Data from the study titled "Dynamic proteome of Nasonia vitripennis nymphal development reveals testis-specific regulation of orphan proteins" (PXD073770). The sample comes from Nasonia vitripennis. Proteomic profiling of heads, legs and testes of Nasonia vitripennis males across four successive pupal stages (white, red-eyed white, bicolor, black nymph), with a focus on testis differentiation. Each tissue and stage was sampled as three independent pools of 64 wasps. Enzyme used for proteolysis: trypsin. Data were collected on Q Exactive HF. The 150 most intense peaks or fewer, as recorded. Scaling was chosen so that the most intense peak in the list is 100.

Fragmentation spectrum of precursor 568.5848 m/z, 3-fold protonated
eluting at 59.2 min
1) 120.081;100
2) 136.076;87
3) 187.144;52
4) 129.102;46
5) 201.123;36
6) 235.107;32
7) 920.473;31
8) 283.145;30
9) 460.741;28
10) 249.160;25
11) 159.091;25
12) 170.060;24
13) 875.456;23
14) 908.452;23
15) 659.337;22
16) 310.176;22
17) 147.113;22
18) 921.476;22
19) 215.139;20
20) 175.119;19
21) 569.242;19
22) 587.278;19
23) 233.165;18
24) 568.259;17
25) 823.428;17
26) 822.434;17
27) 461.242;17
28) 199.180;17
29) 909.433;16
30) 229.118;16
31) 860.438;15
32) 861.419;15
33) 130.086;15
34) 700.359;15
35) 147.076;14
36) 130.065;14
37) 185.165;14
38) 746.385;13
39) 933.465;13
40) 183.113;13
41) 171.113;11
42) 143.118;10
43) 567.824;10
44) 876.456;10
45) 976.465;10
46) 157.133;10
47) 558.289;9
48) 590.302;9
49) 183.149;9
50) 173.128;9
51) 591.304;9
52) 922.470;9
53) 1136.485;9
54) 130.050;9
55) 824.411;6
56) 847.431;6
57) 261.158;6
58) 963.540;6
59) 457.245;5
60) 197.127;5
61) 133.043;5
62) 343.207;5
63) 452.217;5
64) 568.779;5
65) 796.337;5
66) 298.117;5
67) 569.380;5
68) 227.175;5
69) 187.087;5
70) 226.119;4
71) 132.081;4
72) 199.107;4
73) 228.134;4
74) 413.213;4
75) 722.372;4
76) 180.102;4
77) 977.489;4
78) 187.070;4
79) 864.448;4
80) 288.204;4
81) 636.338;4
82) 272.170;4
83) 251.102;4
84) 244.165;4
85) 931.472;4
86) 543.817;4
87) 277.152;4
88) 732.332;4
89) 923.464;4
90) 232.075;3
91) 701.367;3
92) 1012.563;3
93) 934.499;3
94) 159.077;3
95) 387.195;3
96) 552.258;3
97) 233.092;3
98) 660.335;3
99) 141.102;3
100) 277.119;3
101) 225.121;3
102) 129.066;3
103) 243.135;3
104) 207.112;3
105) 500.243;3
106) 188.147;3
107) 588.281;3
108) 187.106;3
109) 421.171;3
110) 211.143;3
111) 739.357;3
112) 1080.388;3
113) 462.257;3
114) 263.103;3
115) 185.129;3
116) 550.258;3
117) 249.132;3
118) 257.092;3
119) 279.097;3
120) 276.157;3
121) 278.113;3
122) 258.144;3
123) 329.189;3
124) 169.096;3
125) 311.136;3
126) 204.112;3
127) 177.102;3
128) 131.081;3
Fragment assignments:
ion	m/z
y1	147.11
y2	276.16
y3	413.21
y3++	207.11
y4	500.24
y5	587.28
y6	700.36
y7	847.43
y8	976.47
y9	1136.49
b2	311.14
y1-H2O	129.10
y1-NH3	130.09
y2-H2O	258.14
a2	283.15
internal YDAA	421.17
imm. F	120.08
imm. C(cam)	133.04
imm. Y	136.08
y5 isotope	588.28
y6 isotope	701.37
Leading candidate: FYDAAC(cam)EFLSSHEK
Confidence: 99%
Also possible: none close
Molecular formula: C76H106N18O25S
Calculated monoisotopic mass: 1702.7297 Da
Precursor mass error: +1.7 ppm
Intensity explained: 28%
Observed mass: 1702.733 Da
Residues whose order the peaks leave open: F1-Y2, D3-A5